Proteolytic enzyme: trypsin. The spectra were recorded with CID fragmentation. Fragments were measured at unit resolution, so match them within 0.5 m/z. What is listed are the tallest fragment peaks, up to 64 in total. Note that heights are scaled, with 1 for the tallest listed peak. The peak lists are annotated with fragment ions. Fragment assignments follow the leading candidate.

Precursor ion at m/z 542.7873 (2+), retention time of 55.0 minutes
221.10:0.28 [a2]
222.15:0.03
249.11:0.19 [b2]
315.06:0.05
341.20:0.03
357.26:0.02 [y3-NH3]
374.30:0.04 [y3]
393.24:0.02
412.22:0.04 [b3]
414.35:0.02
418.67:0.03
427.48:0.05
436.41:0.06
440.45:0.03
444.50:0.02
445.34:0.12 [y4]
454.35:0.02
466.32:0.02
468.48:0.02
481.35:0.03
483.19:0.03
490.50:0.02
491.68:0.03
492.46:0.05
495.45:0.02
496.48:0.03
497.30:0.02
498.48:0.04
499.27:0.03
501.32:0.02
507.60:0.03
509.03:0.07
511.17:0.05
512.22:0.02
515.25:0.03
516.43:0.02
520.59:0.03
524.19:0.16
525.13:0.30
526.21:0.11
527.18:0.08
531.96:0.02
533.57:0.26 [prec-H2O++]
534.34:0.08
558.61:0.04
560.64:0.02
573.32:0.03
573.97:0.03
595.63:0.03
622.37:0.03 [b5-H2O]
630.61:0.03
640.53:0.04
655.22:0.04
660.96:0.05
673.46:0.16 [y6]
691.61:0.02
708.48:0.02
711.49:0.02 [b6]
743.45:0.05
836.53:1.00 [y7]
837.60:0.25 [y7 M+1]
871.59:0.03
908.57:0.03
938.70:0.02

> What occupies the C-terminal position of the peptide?
The residue is lysine (K).

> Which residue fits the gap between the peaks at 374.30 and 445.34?
The observed gap, 71.04, agrees with the residue mass of alanine (A), 71.04.

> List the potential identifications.
#1 TFYDIANIK (confidence 0.99)

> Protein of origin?
Simple sugar transport system permease protein (SAMN02745229_01909, A0A1M5Z291, Butyrivibrio fibrisolvens), residues 160 to 168.

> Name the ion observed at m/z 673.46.
m/z 673.46 is due to y6, that is, the last 6 residues (DIANIK), charge 1+.